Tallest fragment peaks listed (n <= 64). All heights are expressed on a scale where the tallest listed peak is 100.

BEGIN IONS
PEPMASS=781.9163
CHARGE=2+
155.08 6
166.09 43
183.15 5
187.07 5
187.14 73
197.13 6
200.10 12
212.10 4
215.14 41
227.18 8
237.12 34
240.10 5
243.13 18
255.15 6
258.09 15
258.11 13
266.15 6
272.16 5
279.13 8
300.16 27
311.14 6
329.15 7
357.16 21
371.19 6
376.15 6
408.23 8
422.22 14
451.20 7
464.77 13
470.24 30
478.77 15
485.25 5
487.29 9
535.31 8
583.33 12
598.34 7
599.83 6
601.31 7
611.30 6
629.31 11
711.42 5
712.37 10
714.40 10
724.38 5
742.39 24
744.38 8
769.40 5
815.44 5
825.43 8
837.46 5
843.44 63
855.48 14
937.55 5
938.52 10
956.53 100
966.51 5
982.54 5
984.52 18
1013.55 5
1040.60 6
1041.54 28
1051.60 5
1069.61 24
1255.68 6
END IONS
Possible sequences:
1. TLGSKPC[+57.0215]VILEGAAF [high]
Molecular formula: C70H115N17O21S | Precursor mass error: +0.4 ppm | Intensity explained: 74% | Bonds covered: 11 of 14 | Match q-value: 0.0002 | Protein's organism: Caenorhabditis elegans | Measured neutral mass: 1561.818 Da | Peptide ends: one end was not made by the enzyme
Matched peaks: y1 = 166.09; internal EG = 187.07; a2 = 187.14; b2-H2O = 197.13; internal GAA = 200.10; b2 = 215.14; internal IL = 227.18; y2 = 237.12; internal EGA-H2O = 240.10; internal LE = 243.13; internal PC[+57.0215] = 258.09; internal EGA = 258.11; b3 = 272.16; internal LEG = 300.16; internal EGAA = 329.15; internal PC[+57.0215]V = 357.16; internal LEGA = 371.19; b8++ = 422.22; internal PC[+57.0215]VI = 470.24; b9++ = 478.77; internal KPC[+57.0215]V = 485.25; b5 = 487.29; b10++ = 535.31; internal PC[+57.0215]VIL = 583.33; b11++ = 599.83; internal PC[+57.0215]VILE = 712.37; b7 = 744.38; a8 = 815.44; b8-H2O = 825.43; b8 = 843.44; b9-H2O = 938.52; b9 = 956.53; b10-H2O = 1051.60; b10 = 1069.61; b12 = 1255.68

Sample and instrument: Sampled organism(s): Caenorhabditis elegans. Conditions of this sample: strain: syp-4::ha(ie29); gfp::cosa-1(meIs8); genotype: HA-tagged SYP-4, GFP-tagged COSA-1; material: meiotic nuclei from germline; time: young adult (48 hours after L1); medium: peptone-enriched nematode growth medium with E. coli OP50; treatment: bait: anti-HA antibody (SYP-4::HA); extract: anti-HA immunoprecipitation, in-gel digestion. Proteolysis was carried out with chymotrypsin.